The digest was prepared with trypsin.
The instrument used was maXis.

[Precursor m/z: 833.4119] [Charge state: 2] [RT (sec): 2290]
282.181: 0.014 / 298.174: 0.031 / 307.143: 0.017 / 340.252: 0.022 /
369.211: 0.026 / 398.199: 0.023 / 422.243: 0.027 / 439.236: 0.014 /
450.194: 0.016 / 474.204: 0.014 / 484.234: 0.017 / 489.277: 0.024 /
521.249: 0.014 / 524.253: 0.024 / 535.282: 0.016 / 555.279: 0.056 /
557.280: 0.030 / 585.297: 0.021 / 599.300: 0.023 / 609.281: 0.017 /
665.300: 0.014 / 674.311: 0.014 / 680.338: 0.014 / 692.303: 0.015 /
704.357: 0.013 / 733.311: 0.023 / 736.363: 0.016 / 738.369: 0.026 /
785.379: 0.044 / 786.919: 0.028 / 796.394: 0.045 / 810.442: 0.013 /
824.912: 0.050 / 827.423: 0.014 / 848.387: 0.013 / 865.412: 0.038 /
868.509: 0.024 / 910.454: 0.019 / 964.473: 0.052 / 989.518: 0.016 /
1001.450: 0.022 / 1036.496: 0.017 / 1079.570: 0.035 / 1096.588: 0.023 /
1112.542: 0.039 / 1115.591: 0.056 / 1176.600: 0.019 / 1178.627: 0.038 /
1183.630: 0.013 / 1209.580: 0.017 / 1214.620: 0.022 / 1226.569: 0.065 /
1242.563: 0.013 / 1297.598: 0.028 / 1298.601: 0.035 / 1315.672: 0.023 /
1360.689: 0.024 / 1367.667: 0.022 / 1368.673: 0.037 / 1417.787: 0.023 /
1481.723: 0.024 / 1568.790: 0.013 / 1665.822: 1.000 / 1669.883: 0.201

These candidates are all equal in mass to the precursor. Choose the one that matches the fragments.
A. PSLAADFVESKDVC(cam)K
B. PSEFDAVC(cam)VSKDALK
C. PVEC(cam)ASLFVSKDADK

A = PSLAADFVESKDVC(cam)K.

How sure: near certain, 99%
Fragment annotation: 298.17 b3, 307.14 y2, 369.21 b4, 422.24 b5-H2O, 521.25 y4, 555.28 b6, 680.34 b13 2+, 736.36 y6, 824.91 parent-NH3 2+, 848.39 y7-NH3, 865.41 y7, 964.47 y8, 1226.57 y10, 1297.60 y11, 1298.60 y11 iso1, 1368.67 y12, 1481.72 y13, 1568.79 y14